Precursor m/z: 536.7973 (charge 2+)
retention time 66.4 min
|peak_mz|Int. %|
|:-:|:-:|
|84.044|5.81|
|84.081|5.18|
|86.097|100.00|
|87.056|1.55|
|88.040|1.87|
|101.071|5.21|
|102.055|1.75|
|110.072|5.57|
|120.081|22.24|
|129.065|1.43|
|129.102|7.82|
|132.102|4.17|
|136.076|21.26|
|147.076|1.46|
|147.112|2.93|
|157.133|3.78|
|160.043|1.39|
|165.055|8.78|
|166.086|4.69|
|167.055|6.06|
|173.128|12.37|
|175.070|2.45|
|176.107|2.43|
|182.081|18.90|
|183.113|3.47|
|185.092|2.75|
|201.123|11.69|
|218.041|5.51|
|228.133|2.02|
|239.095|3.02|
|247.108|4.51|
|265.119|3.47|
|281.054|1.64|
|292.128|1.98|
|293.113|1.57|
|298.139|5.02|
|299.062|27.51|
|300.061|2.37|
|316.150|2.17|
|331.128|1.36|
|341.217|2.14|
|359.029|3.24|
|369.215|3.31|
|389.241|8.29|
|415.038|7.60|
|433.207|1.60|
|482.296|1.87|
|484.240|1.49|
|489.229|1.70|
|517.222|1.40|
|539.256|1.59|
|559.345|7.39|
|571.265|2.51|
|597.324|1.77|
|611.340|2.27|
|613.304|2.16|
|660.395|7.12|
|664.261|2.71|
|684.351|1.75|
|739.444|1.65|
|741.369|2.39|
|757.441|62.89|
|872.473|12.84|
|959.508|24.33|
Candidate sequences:
* ISDPTGILEK	confident, 99%
Calculated mass: 1071.5812 Da
Explained intensity: 60%
Bond coverage: 8 of 9
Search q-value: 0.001
Taxon: Homo sapiens
Observed mass: 1071.580 Da
Fragment annotation: y1 (147.11) | y3 (389.24) | y5 (559.35) | y6 (660.40) | y7 (757.44) | y8 (872.47) | y9 (959.51) | b2 (201.12) | b3 (316.15) | b6 (571.27) | b7 (684.35) | y1-H2O (129.10) | y7-H2O (739.44) | b2-H2O (183.11) | b3-H2O (298.14) | a2 (173.13) | int PTGI (369.22) | int PTGIL (482.30) | int PTGILE (611.34) | E-H2O immonium (84.04) | K-NH3 immonium (84.08) | L/I immonium (86.10) | D immonium (88.04) | E immonium (102.06)

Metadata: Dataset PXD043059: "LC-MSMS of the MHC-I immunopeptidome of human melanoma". This one is from Homo sapiens. Sample conditions: extract: MHC class I immunoprecipitated peptides. Prep note: protease digestion skipped. The experiment used orbitrap as its mass spectrometer.